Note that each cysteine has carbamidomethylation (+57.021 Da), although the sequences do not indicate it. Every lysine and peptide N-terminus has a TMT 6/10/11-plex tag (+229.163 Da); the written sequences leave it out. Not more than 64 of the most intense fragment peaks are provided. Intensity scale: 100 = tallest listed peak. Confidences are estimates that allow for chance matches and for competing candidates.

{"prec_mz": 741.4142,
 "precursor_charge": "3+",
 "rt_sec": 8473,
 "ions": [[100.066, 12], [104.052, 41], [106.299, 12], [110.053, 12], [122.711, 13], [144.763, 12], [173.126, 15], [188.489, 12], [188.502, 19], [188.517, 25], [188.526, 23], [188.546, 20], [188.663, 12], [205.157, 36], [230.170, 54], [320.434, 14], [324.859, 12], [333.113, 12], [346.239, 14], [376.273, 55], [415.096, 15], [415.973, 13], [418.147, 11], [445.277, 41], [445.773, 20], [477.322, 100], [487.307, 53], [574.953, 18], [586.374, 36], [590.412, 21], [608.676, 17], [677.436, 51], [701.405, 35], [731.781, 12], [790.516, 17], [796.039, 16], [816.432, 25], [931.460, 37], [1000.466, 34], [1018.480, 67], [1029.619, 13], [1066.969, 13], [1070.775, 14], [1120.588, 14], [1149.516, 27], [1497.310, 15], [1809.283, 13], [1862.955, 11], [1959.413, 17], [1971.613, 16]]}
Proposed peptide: GSLVDDDSMIGILSITK
Estimated probability: 99%
Chemical formula: C91[13C]8H170N20[15N]2O32S; Theoretical neutral mass: 2221.2281 Da; Error: -3.3 ppm; Bond coverage: 12 of 16; Source protein: Dynein axonemal heavy chain 8 (DNAH8, A0A671YVZ2); Position in protein: 3146-3162; Taxon: Sparus aurata; Measured neutral mass: 2221.221 Da; Stretches of unproven order: G1-L3, I10-I12
Assignments: 376.273 is y1; 477.322 is y2; 590.412 is y3; 677.436 is y4; 790.516 is y5; 487.307 is b3; 586.374 is b4; 701.405 is b5; 816.432 is b6; 931.460 is b7; 1018.480 is b8; 1149.516 is b9; 1000.466 is b8-H2O; 346.239 is a2; 104.052 is immonium M; 230.170 is whole tag

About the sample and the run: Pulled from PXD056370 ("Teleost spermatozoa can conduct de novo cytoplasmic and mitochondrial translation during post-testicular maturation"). Species sampled: Sparus aurata. Protease: trypsin. MS/MS fragmentation: HCD.